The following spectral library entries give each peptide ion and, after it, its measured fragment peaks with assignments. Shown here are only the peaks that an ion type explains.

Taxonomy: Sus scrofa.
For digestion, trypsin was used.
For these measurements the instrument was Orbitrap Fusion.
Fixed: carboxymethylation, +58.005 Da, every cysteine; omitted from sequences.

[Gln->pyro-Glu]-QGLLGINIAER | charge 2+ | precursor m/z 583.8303
143.12 39 internal GL-CO
169.06 12 b2
171.11 26 internal GL
175.12 123 y1
199.18 69 internal LL-CO
200.14 21 internal IN-CO
227.17 62 internal LL
228.13 32 internal IN
254.15 25 a3
282.14 35 b3
285.15 28 internal GIN
304.16 51 y2
341.22 18 internal INI
367.23 183 a4
375.20 233 y3
395.23 193 b4
398.24 29 internal LGIN
424.26 100 a5
434.24 16 b5-H2O
443.26 36 y8++
452.25 398 b5
488.28 131 y4
537.34 42 a6
565.33 27 b6
575.32 36 prec-NH3++
602.33 726 y5
715.41 230 y6
755.41 41 y7-NH3
772.43 999 y7
792.46 36 b8
885.52 43 y8
Probability correct: 99%

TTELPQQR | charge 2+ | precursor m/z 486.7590
101.07 59 imm(Q)
102.05 80 imm(E)
175.11 178 a2
175.12 97 y1
185.09 326 b2-H2O
203.10 185 b2
264.65 155 y4++
314.13 308 b3-H2O
332.15 120 b3
511.26 68 y4-NH3
528.29 999 y4
641.37 322 y5
770.42 429 y6
Probability correct: 99%